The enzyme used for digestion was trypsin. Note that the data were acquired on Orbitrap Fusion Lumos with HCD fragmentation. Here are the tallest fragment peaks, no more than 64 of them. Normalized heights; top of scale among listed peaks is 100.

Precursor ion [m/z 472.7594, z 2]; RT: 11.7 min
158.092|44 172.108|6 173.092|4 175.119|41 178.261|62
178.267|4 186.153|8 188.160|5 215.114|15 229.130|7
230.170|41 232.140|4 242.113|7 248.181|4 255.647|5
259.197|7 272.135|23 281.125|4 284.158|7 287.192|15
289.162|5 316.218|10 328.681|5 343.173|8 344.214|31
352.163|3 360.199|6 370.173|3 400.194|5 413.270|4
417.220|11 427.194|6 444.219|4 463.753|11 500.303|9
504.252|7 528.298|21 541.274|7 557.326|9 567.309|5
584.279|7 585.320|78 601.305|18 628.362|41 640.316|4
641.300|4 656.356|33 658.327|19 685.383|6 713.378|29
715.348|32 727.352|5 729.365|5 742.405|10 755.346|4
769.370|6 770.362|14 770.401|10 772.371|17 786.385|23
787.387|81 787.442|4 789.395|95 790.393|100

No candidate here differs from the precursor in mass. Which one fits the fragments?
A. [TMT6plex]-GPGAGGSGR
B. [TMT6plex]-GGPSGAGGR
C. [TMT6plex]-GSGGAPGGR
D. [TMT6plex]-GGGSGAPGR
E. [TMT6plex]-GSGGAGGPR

Answer: B

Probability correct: 0.99
Ion assignments: y1 +R (175.12), y2 +G (232.14), y3 +G (289.16), y4 +A (360.20), y5 +G (417.22), y6 +S (504.25), y7 +P (601.31), y8 +G (658.33), b1 +[TMT6plex]-G (287.19), b2 +G (344.21), b4 +PS (528.30), b5 +G (585.32), b6 +A (656.36), b7 +G (713.38), b8 +G (770.40), y1-NH3 (158.09), y2-NH3 (215.11), y3-NH3 (272.14), y4-NH3 (343.17), y5-NH3 (400.19), y7-NH3 (584.28), y8-H2O (640.32), y8-NH3 (641.30), b5-H2O (567.31), a1 (259.20), a2 (316.22), a3 (413.27), a4 (500.30), a5 (557.33), a6 (628.36), a7 (685.38), a8 (742.41), precursor-H2O++ (463.75), internal GPS (242.11), internal PSGAG (370.17), internal PSGAGG (427.19), tag ion (230.17)